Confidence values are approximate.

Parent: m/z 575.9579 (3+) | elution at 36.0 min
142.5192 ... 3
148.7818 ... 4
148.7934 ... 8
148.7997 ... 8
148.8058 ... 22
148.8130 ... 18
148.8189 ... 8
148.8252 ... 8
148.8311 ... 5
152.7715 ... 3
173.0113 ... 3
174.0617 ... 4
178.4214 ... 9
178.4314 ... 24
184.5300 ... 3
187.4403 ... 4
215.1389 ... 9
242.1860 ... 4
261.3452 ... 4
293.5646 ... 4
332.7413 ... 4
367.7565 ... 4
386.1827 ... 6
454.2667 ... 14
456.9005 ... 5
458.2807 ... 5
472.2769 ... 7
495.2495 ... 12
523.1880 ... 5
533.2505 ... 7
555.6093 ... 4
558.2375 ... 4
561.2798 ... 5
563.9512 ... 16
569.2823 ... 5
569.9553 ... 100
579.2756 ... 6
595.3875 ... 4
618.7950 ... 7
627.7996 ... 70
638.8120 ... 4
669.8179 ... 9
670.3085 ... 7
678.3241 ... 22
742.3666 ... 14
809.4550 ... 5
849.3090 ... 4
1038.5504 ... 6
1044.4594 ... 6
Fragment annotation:
a2: 215.1389
int. LK: 242.1860
y6²⁺: 386.1827
b4-H2O: 454.2667
b4: 472.2769
y13³⁺: 495.2495
y4: 533.2505
p-H2O³⁺: 569.9553
y10²⁺: 579.2756
y11-H2O²⁺: 618.7950
y11²⁺: 627.7996
y5: 670.3085
y12²⁺: 678.3241
y13²⁺: 742.3666
b10-H2O: 1038.5504
y9: 1044.4594
Sequence: ELKTPLGDTTHTC(cam)PR 99%
Calculated monoisotopic mass: 1724.8516 Da
Precursor mass error: +0.2 ppm
Share of listed intensity explained: 57%
Bonds covered: 8 of 14
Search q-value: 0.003
Neutral mass: 1724.852 Da
Order not fixed by the main ion series: E1-L2, G7-T9, T12-R15

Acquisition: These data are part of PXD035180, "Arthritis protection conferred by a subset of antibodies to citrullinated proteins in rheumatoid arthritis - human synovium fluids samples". Sample organism: Homo sapiens. Proteolytic enzyme: trypsin. Data were collected with HCD fragmentation on Orbitrap Fusion Lumos.